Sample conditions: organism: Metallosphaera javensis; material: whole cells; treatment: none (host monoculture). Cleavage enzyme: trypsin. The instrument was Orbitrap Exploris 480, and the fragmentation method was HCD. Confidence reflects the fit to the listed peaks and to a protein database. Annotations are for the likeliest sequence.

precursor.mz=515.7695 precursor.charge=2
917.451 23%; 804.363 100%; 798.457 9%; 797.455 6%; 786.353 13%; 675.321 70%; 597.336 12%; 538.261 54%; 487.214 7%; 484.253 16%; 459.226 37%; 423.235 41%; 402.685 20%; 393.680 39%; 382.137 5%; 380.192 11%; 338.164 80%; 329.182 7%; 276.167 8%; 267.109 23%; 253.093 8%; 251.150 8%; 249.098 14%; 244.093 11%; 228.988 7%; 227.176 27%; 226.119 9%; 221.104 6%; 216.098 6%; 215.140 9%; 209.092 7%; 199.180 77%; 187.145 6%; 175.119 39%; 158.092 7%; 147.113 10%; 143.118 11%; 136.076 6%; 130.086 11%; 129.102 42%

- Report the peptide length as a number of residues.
  8 residues long.

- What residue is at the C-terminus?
  Arginine [R].

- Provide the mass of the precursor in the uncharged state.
  1029.524 Da = 2 × (m/z − 1.00728).

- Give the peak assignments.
  - y_1 +R, 175.119
- y_2 +T, 276.167
- y_3 +F, 423.235
- y_4 +D, 538.261
- y_5 +H, 675.321
- y_5²⁺, 338.164
- y_6 +E, 804.363
- y_6²⁺, 402.685
- y_7 +L, 917.451
- y_7²⁺, 459.226
- b_2 +LL, 227.176
- y_1-NH3, 158.092
- y_6-H2O, 786.353
- y_6-H2O²⁺, 393.680
- a_2, 199.180
- internal EH-H2O, 249.098
- internal HD, 253.093
- internal EH, 267.109
- internal LEH, 380.192
- internal EHD, 382.137

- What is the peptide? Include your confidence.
  LLEHDFTR, probability 0.99

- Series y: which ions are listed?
  y1, y2, y3, y4, y5, y6 and y7.

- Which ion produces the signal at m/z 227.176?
  The identity of the m/z 227.176 peak is b_2: the first 2 residues (LL), charge 1+.

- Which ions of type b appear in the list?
  b2.